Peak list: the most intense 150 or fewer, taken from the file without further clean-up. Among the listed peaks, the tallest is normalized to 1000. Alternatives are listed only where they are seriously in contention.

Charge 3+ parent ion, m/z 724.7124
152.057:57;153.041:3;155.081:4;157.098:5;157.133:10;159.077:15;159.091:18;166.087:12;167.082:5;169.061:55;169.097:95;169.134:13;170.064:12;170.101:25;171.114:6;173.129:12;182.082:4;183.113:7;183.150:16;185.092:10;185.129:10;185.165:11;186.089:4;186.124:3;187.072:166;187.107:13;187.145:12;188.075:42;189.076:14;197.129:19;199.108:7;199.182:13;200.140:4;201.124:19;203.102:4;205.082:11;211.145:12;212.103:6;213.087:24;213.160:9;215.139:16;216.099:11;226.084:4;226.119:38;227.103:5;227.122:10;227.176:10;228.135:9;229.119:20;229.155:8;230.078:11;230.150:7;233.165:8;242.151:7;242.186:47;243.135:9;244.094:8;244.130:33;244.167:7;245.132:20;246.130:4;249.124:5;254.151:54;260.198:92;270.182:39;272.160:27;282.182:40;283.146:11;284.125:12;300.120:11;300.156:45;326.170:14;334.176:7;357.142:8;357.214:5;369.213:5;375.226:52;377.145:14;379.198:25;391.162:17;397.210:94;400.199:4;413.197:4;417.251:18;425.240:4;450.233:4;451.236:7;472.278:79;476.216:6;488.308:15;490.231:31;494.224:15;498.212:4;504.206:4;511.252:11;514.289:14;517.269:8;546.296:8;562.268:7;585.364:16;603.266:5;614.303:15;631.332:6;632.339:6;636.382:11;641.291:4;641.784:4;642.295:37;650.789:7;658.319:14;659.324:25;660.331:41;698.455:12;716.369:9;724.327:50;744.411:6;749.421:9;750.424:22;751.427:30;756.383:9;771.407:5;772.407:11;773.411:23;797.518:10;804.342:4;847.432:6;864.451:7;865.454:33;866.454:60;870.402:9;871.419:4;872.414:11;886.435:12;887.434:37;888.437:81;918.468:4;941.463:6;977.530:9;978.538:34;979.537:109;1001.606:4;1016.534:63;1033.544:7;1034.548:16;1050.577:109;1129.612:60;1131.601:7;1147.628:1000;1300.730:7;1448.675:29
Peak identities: [(260.198, "y2 +LK"), (375.226, "y3 +D"), (472.278, "y4 +P"), (585.364, "y5 +I"), (698.455, "y6 +L"), (797.518, "y7 +V"), (1001.606, "y9 +GF"), (1300.730, "y12 +PSD"), (171.114, "b1 +[+57.0215]-I"), (270.182, "b2 +V"), (417.251, "b3 +F"), (546.296, "b4 +E"), (660.331, "b5 +N"), (872.414, "b7 +PD"), (357.214, "y3-H2O"), (242.186, "a2"), (632.339, "a5")]
Match: [+57.0215]-IVFENPDPSDGFVLIPDLK
Estimated confidence: 40%
Next best: none
Observed mass: 2171.115 Da

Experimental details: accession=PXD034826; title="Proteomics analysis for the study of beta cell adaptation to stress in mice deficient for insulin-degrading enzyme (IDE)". Species sampled: Mus musculus. Proteolysis was carried out with trypsin. The mass spectrometer used for acquisition was timsTOF. Fragment peaks have been charge-reduced to 1+ wherever their charge could be determined.